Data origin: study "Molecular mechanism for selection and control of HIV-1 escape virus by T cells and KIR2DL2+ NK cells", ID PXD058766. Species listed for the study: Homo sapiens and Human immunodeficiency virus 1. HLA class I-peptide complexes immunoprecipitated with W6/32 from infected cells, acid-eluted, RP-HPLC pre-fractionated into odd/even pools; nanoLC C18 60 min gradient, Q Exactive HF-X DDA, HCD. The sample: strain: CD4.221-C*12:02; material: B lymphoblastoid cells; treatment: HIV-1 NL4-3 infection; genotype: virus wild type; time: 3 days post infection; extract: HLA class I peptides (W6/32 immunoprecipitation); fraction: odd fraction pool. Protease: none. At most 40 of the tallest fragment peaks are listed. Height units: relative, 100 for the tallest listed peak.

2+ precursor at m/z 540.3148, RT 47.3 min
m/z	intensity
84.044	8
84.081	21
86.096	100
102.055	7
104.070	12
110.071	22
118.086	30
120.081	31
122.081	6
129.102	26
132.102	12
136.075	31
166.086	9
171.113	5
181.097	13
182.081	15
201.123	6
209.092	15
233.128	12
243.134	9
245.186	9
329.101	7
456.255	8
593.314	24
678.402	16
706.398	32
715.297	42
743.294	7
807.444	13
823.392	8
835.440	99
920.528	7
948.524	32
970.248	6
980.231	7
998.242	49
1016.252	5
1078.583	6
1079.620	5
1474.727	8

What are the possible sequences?
* VAREHLELL (confidence 0.99)

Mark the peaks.
imm E-18 84.044, imm L/I 86.096, imm E 102.055, imm H 110.071, y1 132.102, b2 171.113, internal-LE 243.134, y2 245.186, b4 456.255, b5 593.314, a6 678.402, b6 706.398, a7 807.444, b7 835.440, a8 920.528, b8 948.524, precursor 1079.620

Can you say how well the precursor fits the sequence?
Against the calculated m/z of 540.3140, the error is +1.4 ppm.

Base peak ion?
For m/z 86.096, the assignment is imm L/I: the immonium ion of leucine or isoleucine.

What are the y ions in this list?
y1 and y2.